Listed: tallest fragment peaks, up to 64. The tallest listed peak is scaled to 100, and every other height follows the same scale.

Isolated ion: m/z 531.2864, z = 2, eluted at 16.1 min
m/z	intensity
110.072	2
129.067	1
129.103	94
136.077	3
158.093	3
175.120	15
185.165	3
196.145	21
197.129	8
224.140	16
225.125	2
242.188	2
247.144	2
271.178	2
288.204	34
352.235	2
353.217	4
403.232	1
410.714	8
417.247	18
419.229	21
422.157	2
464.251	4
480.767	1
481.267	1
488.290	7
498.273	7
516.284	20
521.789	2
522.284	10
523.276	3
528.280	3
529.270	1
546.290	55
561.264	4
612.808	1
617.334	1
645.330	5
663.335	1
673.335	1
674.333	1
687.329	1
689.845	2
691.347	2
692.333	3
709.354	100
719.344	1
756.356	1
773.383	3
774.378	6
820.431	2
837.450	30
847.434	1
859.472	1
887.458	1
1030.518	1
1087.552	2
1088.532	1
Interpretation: [Glu->pyro-Glu]-ELKYEELR (confidence 75%); alternatively something else (confidence 25%)
Measured neutral mass: 1060.558 Da
Peak identities: immonium Y at 136.077, y1-NH3 at 158.093, y1 at 175.120, a2 at 197.129, b2 at 225.125, internal LK at 242.188, y2-NH3 at 271.178, y2 at 288.204, b3 at 353.217, y6-NH3++ at 410.714, y3 at 417.247, y6++ at 419.229, internal YEE at 422.157, a4 at 488.290, b4-H2O at 498.273, b4 at 516.284, prec-H2O++ at 522.284, y4-H2O at 528.280, y4 at 546.290, a5 at 617.334, b5 at 645.330, y5-H2O at 691.347, y5-NH3 at 692.333, y5 at 709.354, b6-H2O at 756.356, b6 at 774.378, y6-NH3 at 820.431, y6 at 837.450, b7 at 887.458

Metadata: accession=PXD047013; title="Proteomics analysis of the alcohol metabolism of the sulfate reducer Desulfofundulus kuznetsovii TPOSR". The sample material stems from Desulfofundulus sp. TPOSR. Sample conditions: strain: TPOSR (DSM 110707); genome: GCF_011393055.1; material: cells; treatment: lactate (20 mM) as electron donor; time: mid-exponential phase. Digestion was done with trypsin. These are HCD spectra acquired on Orbitrap Exploris 480.